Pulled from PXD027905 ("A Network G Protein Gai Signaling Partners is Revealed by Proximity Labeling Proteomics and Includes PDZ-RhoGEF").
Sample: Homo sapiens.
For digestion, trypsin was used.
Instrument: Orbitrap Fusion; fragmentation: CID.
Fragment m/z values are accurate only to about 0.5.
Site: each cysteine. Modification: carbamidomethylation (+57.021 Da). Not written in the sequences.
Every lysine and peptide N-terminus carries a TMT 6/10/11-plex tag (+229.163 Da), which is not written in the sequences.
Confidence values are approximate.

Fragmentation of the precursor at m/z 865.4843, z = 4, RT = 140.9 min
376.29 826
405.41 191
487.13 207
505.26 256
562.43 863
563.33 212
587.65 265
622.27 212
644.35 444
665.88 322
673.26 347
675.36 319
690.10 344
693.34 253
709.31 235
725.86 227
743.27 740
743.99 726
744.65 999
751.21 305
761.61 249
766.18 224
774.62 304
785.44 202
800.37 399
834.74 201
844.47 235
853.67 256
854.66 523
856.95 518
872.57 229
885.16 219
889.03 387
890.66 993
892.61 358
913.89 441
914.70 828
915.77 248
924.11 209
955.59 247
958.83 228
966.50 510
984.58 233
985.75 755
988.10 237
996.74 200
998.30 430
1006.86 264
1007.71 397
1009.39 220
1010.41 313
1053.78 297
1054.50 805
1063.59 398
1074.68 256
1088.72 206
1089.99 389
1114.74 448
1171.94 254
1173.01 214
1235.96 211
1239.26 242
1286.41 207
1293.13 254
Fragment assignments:
376.29 → y1
505.26 → y2
562.43 → y3
563.33 → y3 13C
743.99 → b9++
761.61 → y5
872.57 → y6-H2O
890.66 → y6
913.89 → b12++
958.83 → y22+++
996.74 → y23+++
1063.59 → b15++
1171.94 → b17++
1235.96 → b18++
Top hit: LENDKESLVLQVSVLTDQVEAQGEK
Match probability: 99%
PTMs: only the fixed ones; Chemical formula: C142[13C]12H259N34[15N]3O51; Calculated monoisotopic mass: 3457.9124 Da; Mass error: -1.3 ppm; Matched intensity: 26%; Bonds covered: 12 of 24; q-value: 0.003; Precursor neutral mass: 3457.908 Da; Order not fixed by the main ion series: L1-E2, D4-V9, L10-V12, S13-L15, T16-D17, A21-Q22